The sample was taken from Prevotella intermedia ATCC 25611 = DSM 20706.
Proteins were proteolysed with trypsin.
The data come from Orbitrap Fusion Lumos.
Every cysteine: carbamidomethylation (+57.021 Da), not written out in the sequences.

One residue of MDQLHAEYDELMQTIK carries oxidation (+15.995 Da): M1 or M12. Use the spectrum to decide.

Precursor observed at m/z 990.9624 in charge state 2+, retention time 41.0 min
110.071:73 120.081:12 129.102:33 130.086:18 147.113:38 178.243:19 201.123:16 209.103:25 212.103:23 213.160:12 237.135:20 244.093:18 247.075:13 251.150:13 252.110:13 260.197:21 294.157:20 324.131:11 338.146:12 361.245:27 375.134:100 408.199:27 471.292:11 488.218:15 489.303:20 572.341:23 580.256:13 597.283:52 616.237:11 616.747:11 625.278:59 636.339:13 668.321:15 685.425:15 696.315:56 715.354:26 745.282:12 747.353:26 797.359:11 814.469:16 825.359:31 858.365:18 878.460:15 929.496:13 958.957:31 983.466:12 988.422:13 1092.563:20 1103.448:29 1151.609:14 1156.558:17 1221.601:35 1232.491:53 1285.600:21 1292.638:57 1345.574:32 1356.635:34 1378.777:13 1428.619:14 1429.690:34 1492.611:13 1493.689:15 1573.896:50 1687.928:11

site: M12 | peptide: MDQLHAEYDELM(ox)QTIK. A modification at M12 accounts for b3 at 375.134, b5 at 625.278 and b6 at 696.315, whereas one at M1 does not.

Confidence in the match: 0.90
Fragment ions: 110.071 imm. H, 129.102 y1-H2O, 130.086 y1-NH3, 147.113 y1, 209.103 int. HA, 244.093 int. DQ, 247.075 b2, 251.150 int. LH, 260.197 y2, 338.146 int. HAE, 361.245 y3, 375.134 b3, 471.292 y4-H2O, 488.218 b4, 489.303 y4, 572.341 y5-CH4SO, 597.283 a5, 616.747 b10^2, 625.278 b5, 636.339 y5, 668.321 a6, 685.425 y6-CH4SO, 696.315 b6, 715.354 y12-CH4SO^2, 747.353 y12^2, 797.359 a7, 814.469 y7-CH4SO, 825.359 b7, 878.460 y7, 929.496 y8-CH4SO, 958.957 precursor-CH4SO^2, 988.422 b8, 1092.563 y9-CH4SO, 1103.448 b9, 1156.558 y9, 1221.601 y10-CH4SO, 1232.491 b10, 1285.600 y10, 1292.638 y11-CH4SO, 1345.574 b11, 1356.635 y11, 1428.619 b12-CH4SO, 1429.690 y12-CH4SO, 1492.611 b12, 1493.689 y12